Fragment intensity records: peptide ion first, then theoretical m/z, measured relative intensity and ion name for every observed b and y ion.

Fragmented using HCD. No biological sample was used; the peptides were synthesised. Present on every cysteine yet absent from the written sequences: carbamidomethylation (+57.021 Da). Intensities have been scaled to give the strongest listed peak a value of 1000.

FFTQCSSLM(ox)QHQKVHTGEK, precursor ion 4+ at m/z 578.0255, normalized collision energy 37
1) 147.1128		1000 [y1]
2) 276.1554		247 [y2]
3) 295.1441		454 [b2]
4) 333.1768		388 [y3]
5) 396.1918		187 [b3]
6) 434.2245		703 [y4]
7) 532.2858		154 [y9²⁺]
8) 571.2834		665 [y5]
9) 669.8328		125 [y11²⁺]
10) 670.3519		562 [y6]
11) 726.3748		307 [y12²⁺]
12) 769.8908		195 [y13²⁺]
13) 798.4468		337 [y7]
14) 813.4069		269 [y14²⁺]
15) 893.4222		325 [y15²⁺]
16) 926.5054		225 [y8]
17) 1063.5643		262 [y9]

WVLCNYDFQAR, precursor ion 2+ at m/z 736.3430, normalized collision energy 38
1) 175.1190		349 [y1]
2) 246.1561		140 [y2]
3) 286.1550		523 [b2]
4) 374.2146		113 [y3]
5) 399.2391		45 [b3]
6) 521.2831		1000 [y4]
7) 537.2271		11 [y8²⁺]
8) 636.3100		281 [y5]
9) 799.3734		292 [y6]
10) 913.4163		465 [y7]
11) 1073.4469		604 [y8]
12) 1186.5310		872 [y9]
13) 1285.5994		186 [y10]

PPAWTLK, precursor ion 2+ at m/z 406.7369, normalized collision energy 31
1) 147.1128		530 [y1]
2) 195.1128		50 [b2]
3) 260.1969		121 [y2]
4) 266.1499		55 [b3]
5) 358.2105		609 [y6²⁺]
6) 361.2445		114 [y3]
7) 452.2292		102 [b4]
8) 547.3239		251 [y4]
9) 553.2769		200 [b5]
10) 618.3610		215 [y5]
11) 666.3610		65 [b6]
12) 715.4138		1000 [y6]

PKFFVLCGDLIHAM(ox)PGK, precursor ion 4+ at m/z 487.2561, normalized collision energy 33
1) 147.1128		233 [y1]
2) 204.1343		190 [y2]
3) 226.1550		252 [b2]
4) 301.1870		1000 [y3]
5) 310.1837		13 [b5²⁺]
6) 328.6629		217 [y6²⁺]
7) 373.2234		127 [b3]
8) 385.2049		104 [y7²⁺]
9) 405.5267		64 [y11³⁺]
10) 441.7469		95 [y8²⁺]
11) 448.2224		203 [y4]
12) 499.2604		85 [y9²⁺]
13) 519.2595		330 [y5]
14) 520.2918		196 [b4]
15) 527.7711		410 [y10²⁺]
16) 532.7653		22 [b9²⁺]
17) 607.7864		572 [y11²⁺]
18) 619.3602		309 [b5]
19) 656.3185		661 [y6]
20) 664.3285		119 [y12²⁺]
21) 732.4443		88 [b6]
22) 769.4025		197 [y7]
23) 882.4866		71 [y8]
24) 997.5135		43 [y9]
25) 1054.5350		106 [y10]
26) 1064.5233		16 [b9]

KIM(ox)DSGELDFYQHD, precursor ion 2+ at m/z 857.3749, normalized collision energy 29
1) 242.1863		87 [b2]
2) 271.1037		1000 [y2]
3) 389.2217		64 [b3]
4) 399.1623		130 [y3]
5) 503.2315		23 [b9²⁺]
6) 504.2487		139 [b4]
7) 562.2256		164 [y4]
8) 591.2807		23 [b5]
9) 648.3021		16 [b6]
10) 658.2974		36 [b11²⁺]
11) 709.2940		236 [y5]
12) 736.7853		25 [y12²⁺]
13) 777.3447		106 [b7]
14) 790.8561		89 [b13²⁺]
15) 793.3274		25 [y13²⁺]
16) 824.3210		134 [y6]
17) 890.4288		61 [b8]
18) 937.4050		96 [y7]
19) 1005.4557		213 [b9]
20) 1066.4476		23 [y8]
21) 1123.4691		99 [y9]
22) 1152.5242		118 [b10]
23) 1210.5011		122 [y10]
24) 1315.5875		83 [b11]
25) 1325.5281		91 [y11]
26) 1443.6461		77 [b12]
27) 1472.5635		40 [y12]

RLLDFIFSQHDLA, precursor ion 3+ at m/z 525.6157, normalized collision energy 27
1) 203.1390		10 [y2]
2) 249.6554		1 [b4²⁺]
3) 270.1924		5 [b2]
4) 323.1896		7 [b5²⁺]
5) 335.6614		16 [y6²⁺]
6) 379.7316		11 [b6²⁺]
7) 383.2765		9 [b3]
8) 409.1956		97 [y7²⁺]
9) 453.2658		5 [b7²⁺]
10) 455.2249		96 [y4]
11) 465.7376		4 [y8²⁺]
12) 496.7818		5 [b8²⁺]
13) 498.3035		326 [b4]
14) 583.2834		36 [y5]
15) 629.3406		12 [b10²⁺]
16) 645.3719		1000 [b5]
17) 670.3155		211 [y6]
18) 686.8541		272 [b11²⁺]
19) 743.3961		66 [b12²⁺]
20) 758.4559		396 [b6]
21) 817.3839		352 [y7]
22) 905.5244		30 [b7]
23) 930.4680		10 [y8]
24) 992.5564		3 [b8]
25) 1120.6150		13 [b9]

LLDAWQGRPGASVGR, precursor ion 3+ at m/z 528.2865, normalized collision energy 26
1) 175.1190		2 [y1]
2) 227.1754		85 [b2]
3) 232.1404		1 [y2]
4) 322.1797		9 [y7²⁺]
5) 342.2024		51 [b3]
6) 400.2303		6 [y8²⁺]
7) 413.2395		13 [b4]
8) 418.2408		2 [y4]
9) 428.7410		67 [y9²⁺]
10) 470.7536		4 [b8²⁺]
11) 492.7703		95 [y10²⁺]
12) 546.2994		2 [y6]
13) 585.8100		170 [y11²⁺]
14) 599.3188		8 [b5]
15) 621.3286		170 [y12²⁺]
16) 643.3522		28 [y7]
17) 678.8420		1000 [y13²⁺]
18) 727.3774		5 [b6]
19) 735.3840		158 [y14²⁺]
20) 940.4999		3 [b8]